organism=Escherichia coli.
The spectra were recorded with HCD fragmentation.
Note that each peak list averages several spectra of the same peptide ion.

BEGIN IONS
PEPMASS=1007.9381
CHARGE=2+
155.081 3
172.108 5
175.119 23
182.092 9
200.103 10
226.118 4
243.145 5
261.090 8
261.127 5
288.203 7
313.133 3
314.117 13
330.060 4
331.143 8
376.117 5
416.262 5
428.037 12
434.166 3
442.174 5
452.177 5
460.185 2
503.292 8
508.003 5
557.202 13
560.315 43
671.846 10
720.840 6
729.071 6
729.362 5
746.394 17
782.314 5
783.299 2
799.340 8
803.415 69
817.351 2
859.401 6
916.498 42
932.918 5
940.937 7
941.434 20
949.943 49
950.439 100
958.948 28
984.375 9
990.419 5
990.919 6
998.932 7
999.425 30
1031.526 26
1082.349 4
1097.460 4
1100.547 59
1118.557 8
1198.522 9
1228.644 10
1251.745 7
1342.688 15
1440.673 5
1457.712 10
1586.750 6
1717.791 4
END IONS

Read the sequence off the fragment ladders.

A neutral mass of 2013.862 Da follows from the precursor at m/z 1007.9381 with charge 2+.

y ions: C-terminus first, starting mass water plus a proton (19.018):
y1 175.119: +156.101 = R
y2 288.203: +113.084 = L/I
y3 416.262: +128.059 = Q
y4 503.292: +87.030 = S
y5 560.315: +57.023 = G
y6 746.394: +186.079 = W
y7 803.415: +57.021 = G
y8 916.498: +113.083 = L/I
y9 1031.526: +115.028 = D
y10 1198.522: +166.996 = S(+79.97)
y12 1440.673: +242.151 = tentatively K + N, order unknown
From the last y ion to the whole peptide (MH+): 574.20 = a gap (residues unknown)

b series | from N-terminus | start H+ (1.007):
b2 200.103: +199.096 = tentatively A + Q, order unknown
b3 331.143: +131.040 = M
b4 460.185: +129.042 = E
b? 817.351: +357.166 = a gap (residues unknown)

Across the two ladders, b 460.185 to the complement of y 1440.673: 115.02 = D

The steps fix [199.096 Da]MED[242.151 Da]S(ph)DLGWGSQLR, where a mass stands for residues that they leave open. L stands for leucine or isoleucine, which have the same mass.

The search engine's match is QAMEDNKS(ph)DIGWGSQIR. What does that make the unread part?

Gap 199.096 -> QA (199.096)
Gap 242.151 -> NK (242.138)
Its calculated mass is 2013.862 Da, and the precursor gives 2013.862.

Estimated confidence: 99%
Fragment ions: 172.11 [a2]; 175.12 [y1]; 182.09 [b2-H2O]; 200.10 [b2]; 243.15 [int. NK]; 261.09 [int. ME]; 288.20 [y2]; 313.13 [b3-H2O]; 314.12 [b3-NH3]; 331.14 [b3]; 376.12 [int. MED]; 416.26 [y3]; 442.17 [b4-H2O]; 460.19 [b4]; 503.29 [y4]; 557.20 [b5-H2O]; 560.32 [y5]; 671.85 [y12-H3PO4++]; 720.84 [y12++]; 729.36 [y6-NH3]; 746.39 [y6]; 799.34 [b7-H2O]; 803.42 [y7]; 817.35 [b7]; 859.40 [y15-H3PO4++]; 916.50 [y8]; 958.95 [prec-H3PO4++]; 998.93 [prec-H2O++]; 999.43 [prec-NH3++]; 1031.53 [y9]; 1082.35 [b9-NH3]; 1100.55 [y10-H3PO4]; 1198.52 [y10]; 1228.64 [y11-H3PO4]; 1342.69 [y12-H3PO4]; 1440.67 [y12]; 1457.71 [y13-H3PO4]; 1586.75 [y14-H3PO4]; 1717.79 [y15-H3PO4]